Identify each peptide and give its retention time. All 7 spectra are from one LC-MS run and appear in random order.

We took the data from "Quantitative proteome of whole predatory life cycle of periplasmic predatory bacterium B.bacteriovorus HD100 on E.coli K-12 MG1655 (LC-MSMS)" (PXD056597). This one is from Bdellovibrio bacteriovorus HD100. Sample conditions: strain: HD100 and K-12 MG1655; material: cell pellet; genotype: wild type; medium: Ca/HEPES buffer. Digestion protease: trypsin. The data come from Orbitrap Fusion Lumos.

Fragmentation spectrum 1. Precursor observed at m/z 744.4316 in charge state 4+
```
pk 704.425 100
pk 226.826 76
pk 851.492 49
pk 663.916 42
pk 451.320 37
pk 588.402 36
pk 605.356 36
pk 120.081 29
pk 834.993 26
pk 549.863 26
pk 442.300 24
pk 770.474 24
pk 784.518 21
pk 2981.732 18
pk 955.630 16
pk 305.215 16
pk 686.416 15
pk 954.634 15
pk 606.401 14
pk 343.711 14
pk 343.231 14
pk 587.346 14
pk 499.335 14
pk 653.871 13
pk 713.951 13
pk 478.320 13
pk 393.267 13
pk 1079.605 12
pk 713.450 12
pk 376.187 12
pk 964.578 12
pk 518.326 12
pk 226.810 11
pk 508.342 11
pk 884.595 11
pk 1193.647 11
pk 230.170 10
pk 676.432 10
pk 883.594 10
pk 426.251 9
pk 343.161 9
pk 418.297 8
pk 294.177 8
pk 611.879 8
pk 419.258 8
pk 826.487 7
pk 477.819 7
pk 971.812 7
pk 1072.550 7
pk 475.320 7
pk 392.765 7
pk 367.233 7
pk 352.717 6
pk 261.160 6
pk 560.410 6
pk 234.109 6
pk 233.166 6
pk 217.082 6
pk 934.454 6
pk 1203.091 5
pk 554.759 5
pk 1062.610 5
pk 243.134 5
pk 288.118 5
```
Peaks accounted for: 451.32 y(1) +K[+304.2071] | 499.34 y(3)++ +NK[+304.2071] | 549.86 y(4)++ +T | 606.40 y(5)++ +L | 663.92 y(6)++ +D | 713.45 y(7)++ +V | 770.47 y(8)++ +N | 834.99 y(9)++ +E | 1062.61 y(13)++ | 419.26 b(1) +[+304.2071]-N | 518.33 b(2) +V | 605.36 b(3) +S | 704.43 b(4) +V | 851.49 b(5) +F | 964.58 b(6) +L | 1079.61 b(7) +D | 1193.65 b(8) +N | 587.35 b(3)-H2O | 686.42 b(4)-H2O | 676.43 a(4) | 233.17 internal FL-CO | 243.13 internal LE | 261.16 internal FL | 343.16 internal LDN | 376.19 internal FLD | 120.08 immonium F | 305.22 cleaved tag | 713.95 y(7)++ isotope
Top hit: [+304.2071]-NVSVFLDNLENVDLTNK[+304.2071]K[+304.2071], secure
Eluted at 87.0 min

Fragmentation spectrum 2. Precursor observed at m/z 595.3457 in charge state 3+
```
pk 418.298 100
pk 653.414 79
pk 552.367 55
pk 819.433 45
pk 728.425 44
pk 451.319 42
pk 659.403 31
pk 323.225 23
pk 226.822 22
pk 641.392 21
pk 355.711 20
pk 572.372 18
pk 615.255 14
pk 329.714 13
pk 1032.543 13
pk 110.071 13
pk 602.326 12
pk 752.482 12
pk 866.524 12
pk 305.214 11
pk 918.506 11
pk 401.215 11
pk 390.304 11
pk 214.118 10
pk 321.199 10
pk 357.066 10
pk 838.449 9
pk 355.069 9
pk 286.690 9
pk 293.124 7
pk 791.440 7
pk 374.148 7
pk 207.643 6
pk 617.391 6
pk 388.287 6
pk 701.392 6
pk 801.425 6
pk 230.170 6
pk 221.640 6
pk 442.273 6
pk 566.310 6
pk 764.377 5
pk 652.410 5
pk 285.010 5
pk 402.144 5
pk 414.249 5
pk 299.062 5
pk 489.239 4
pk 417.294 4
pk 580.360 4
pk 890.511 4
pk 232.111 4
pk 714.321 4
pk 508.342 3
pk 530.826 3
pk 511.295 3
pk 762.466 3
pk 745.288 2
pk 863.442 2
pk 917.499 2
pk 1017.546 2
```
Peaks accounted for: 451.32 y(1) +K[+304.2071] | 552.37 y(2) +T | 653.41 y(3) +T | 752.48 y(4) +V | 866.52 y(5) +N | 418.30 b(1) +[+304.2071]-L | 572.37 b(3) +PG | 659.40 b(4) +S | 819.43 b(5) +C[+57.0215] | 918.51 b(6) +V | 1032.54 b(7) +N | 641.39 b(4)-H2O | 801.43 b(5)-H2O | 390.30 a(1) | 791.44 a(5) | 890.51 a(6) | 214.12 internal VN | 374.15 internal C[+57.0215]VN | 402.14 internal PGSC[+57.0215] | 615.26 internal PGSC[+57.0215]VN | 305.21 cleaved tag
Top hit: [+304.2071]-LPGSC[+57.0215]VNVTTK[+304.2071], secure
Eluted at 60.1 min

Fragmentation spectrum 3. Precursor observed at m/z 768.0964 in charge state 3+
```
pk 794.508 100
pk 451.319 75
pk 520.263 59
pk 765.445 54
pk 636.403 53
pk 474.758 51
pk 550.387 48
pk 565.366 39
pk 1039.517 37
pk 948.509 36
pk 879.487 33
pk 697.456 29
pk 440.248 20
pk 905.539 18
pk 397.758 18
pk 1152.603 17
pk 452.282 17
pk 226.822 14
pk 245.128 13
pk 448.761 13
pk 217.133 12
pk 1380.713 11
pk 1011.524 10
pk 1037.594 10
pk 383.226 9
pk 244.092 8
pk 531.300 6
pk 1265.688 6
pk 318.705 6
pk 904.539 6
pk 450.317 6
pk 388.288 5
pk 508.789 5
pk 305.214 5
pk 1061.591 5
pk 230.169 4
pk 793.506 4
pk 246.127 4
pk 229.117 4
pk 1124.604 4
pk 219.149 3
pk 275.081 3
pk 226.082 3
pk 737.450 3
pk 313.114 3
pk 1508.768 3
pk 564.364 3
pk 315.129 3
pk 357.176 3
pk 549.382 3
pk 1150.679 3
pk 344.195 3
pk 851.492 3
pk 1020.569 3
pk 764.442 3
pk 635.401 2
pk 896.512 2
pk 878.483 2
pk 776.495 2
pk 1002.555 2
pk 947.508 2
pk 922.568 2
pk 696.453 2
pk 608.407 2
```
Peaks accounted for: 451.32 y(1) +K[+304.2071] | 550.39 y(2) +V | 697.46 y(3) +F | 794.51 y(4) +P | 397.76 y(4)++ | 922.57 y(5) +Q | 1037.59 y(6) +D | 1150.68 y(7) +L | 452.28 b(1) +[+304.2071]-F | 565.37 b(2) +L | 636.40 b(3) +A | 765.45 b(4) +E | 879.49 b(5) +N | 1039.52 b(6) +C[+57.0215] | 1152.60 b(7) +L | 1265.69 b(8) +L | 1380.71 b(9) +D | 1508.77 b(10) +Q | 776.50 y(4)-H2O | 905.54 y(5)-NH3 | 1020.57 y(6)-NH3 | 608.41 a(3) | 737.45 a(4) | 851.49 a(5) | 1011.52 a(6) | 1124.60 a(7) | 217.13 internal PF-CO | 226.08 internal EN-H2O | 229.12 internal LD | 244.09 internal EN | 245.13 internal PF | 275.08 internal NC[+57.0215] | 315.13 internal AEN | 344.20 internal PFV | 357.18 internal LDQ | 305.21 cleaved tag
Top hit: [+304.2071]-FLAENC[+57.0215]LLDQPFVK[+304.2071], secure
Eluted at 87.8 min

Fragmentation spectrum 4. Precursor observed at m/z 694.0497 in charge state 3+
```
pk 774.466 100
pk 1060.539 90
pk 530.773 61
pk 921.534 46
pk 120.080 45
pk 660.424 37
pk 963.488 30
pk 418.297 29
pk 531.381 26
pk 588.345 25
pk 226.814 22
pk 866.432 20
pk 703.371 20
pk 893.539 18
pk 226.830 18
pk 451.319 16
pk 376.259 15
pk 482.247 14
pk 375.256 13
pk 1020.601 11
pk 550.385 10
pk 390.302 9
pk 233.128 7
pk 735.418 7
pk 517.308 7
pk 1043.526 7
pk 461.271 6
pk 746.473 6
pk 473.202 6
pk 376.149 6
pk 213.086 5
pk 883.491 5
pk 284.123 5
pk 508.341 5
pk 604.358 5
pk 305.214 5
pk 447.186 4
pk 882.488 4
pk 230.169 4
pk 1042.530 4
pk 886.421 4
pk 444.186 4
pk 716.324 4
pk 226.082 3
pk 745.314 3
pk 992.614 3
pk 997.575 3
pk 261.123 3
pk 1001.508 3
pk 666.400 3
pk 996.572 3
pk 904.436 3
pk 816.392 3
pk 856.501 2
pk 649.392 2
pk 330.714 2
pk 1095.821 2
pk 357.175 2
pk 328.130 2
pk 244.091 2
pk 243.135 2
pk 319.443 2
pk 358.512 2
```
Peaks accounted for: 517.31 y(5) | 588.35 y(6) +A | 703.37 y(7) +D | 866.43 y(8) +Y | 963.49 y(9) +P | 482.25 y(9)++ | 1060.54 y(10) +P | 530.77 y(10)++ | 418.30 b(1) +[+304.2071]-I | 531.38 b(2) +L | 660.42 b(3) +E | 774.47 b(4) +N | 921.53 b(5) +F | 1020.60 b(6) +V | 1042.53 y(10)-H2O | 390.30 a(1) | 746.47 a(4) | 893.54 a(5) | 226.08 internal EN-H2O | 233.13 internal PY-CO | 243.14 internal LE | 244.09 internal EN | 261.12 internal PY | 357.18 internal LEN | 376.15 internal PYD | 447.19 internal PYDA | 473.20 internal PPYD | 120.08 immonium F | 305.21 cleaved tag
Top hit: [+304.2071]-ILENFVPPYDATAVAR, secure
Eluted at 86.0 min

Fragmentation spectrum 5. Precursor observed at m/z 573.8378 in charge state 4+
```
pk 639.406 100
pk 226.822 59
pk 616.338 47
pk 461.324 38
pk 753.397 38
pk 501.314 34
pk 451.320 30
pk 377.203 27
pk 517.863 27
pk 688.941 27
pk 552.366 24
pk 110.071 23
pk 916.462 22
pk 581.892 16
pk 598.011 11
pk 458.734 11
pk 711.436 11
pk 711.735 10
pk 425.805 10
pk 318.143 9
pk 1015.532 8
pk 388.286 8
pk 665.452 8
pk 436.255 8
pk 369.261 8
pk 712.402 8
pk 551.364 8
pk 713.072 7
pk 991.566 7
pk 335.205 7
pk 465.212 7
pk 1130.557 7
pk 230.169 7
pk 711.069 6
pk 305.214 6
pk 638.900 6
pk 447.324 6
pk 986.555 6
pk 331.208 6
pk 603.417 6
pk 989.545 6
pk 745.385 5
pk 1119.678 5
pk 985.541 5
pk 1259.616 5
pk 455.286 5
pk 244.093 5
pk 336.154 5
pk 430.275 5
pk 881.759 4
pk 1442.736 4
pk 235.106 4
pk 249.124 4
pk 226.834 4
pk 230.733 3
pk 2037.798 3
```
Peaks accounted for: 331.21 y(3) +GVR | 430.28 y(4) +V | 501.31 y(5) +A | 616.34 y(6) +D | 753.40 y(7) +H | 377.20 y(7)++ | 916.46 y(8) +Y | 458.73 y(8)++ | 1015.53 y(9) +V | 1130.56 y(10) +D | 1442.74 y(13) +AIQ | 369.26 b(1)++ +[+304.2071]-K[+304.2071] | 425.81 b(2)++ +L | 461.32 b(3)++ +A | 517.86 b(4)++ +I | 581.89 b(5)++ +Q | 639.41 b(6)++ +D | 688.94 b(7)++ +V | 598.01 b(10)+++ +YHD | 244.09 internal QD | 110.07 immonium H | 305.21 cleaved tag
Top hit: [+304.2071]-K[+304.2071]LAIQDVYHDAVGVR, secure
Eluted at 67.2 min

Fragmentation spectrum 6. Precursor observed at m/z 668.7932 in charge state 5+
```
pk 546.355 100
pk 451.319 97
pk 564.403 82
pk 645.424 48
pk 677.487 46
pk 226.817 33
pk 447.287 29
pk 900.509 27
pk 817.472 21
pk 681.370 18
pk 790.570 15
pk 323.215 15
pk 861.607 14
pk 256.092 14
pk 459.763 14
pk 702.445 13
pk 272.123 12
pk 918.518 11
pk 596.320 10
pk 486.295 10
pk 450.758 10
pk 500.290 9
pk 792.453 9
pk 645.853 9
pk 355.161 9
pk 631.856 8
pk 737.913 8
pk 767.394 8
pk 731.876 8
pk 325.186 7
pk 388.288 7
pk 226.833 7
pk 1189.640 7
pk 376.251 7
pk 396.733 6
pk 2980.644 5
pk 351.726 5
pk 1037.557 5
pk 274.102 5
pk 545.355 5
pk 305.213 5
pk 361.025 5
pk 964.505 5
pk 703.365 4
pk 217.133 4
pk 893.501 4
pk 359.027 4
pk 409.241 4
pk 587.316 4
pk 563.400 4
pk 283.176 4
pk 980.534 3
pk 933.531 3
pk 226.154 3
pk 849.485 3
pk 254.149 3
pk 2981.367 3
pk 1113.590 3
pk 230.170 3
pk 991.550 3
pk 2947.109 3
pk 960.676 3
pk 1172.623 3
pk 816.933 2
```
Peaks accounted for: 451.32 y(1) +K[+304.2071] | 564.40 y(2) +I | 677.49 y(3) +L | 790.57 y(4) +I | 861.61 y(5) +A | 960.68 y(6) +V | 376.25 b(1) +[+304.2071]-A | 447.29 b(2) +A | 546.36 b(3) +V | 645.42 b(4) +V | 702.45 b(5) +G | 817.47 b(6) +D | 918.52 b(7) +T | 1189.64 b(10) +VGD | 933.53 b(13)++ +PFK[+304.2071] | 1113.59 b(17)++ | 900.51 b(7)-H2O | 254.15 internal PGV | 256.09 internal GDT-H2O | 272.12 internal VGD | 274.10 internal GDT | 325.19 internal PGVA | 792.45 internal DPFK[+304.2071] | 893.50 internal PFK[+304.2071]DT | 980.53 internal PFK[+304.2071]DTS | 305.21 cleaved tag
Top hit: [+304.2071]-AAVVGDTVGDPFK[+304.2071]DTSGPGVAILIK[+304.2071], secure
Eluted at 86.0 min

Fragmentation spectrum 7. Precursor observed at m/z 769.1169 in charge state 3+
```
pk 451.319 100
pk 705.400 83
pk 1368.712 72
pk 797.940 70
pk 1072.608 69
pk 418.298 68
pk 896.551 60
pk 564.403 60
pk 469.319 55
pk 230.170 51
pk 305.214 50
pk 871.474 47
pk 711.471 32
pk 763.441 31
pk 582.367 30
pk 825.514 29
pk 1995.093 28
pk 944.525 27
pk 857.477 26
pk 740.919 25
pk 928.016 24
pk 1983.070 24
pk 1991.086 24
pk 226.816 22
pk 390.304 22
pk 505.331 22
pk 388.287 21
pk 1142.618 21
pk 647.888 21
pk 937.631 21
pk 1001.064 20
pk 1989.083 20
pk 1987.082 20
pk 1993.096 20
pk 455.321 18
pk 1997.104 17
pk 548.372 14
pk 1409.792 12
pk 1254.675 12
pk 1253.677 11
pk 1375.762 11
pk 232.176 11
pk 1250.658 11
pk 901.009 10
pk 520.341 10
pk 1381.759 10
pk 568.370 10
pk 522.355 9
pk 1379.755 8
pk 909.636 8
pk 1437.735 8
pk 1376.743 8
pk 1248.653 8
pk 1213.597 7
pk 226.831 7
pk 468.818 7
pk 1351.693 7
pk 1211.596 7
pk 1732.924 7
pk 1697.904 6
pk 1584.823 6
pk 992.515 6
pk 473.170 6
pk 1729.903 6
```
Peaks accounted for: 451.32 y(1) +K[+304.2071] | 564.40 y(2) +L | 711.47 y(3) +F | 825.51 y(4) +N | 896.55 y(5) +A | 1142.62 y(7) +MD | 1368.71 y(9) +PE | 901.01 y(10)++ +K[+304.2071] | 944.53 y(11)++ +S | 418.30 b(1) +[+304.2071]-I | 505.33 b(2) +S | 937.63 b(3) +K[+304.2071] | 469.32 b(3)++ | 582.37 b(5)++ +PE | 647.89 b(6)++ +M | 1409.79 b(7) +D | 705.40 b(7)++ | 740.92 b(8)++ +A | 797.94 b(9)++ +N | 871.47 b(10)++ +F | 928.02 b(11)++ +L | 1351.69 y(9)-NH3 | 390.30 a(1) | 909.64 a(3) | 763.44 prec-NH3+++ | 473.17 internal PEMD | 520.34 internal SK[+304.2071] | 305.21 cleaved tag
Top hit: [+304.2071]-ISK[+304.2071]PEMDANFLK[+304.2071], secure
Eluted at 73.3 min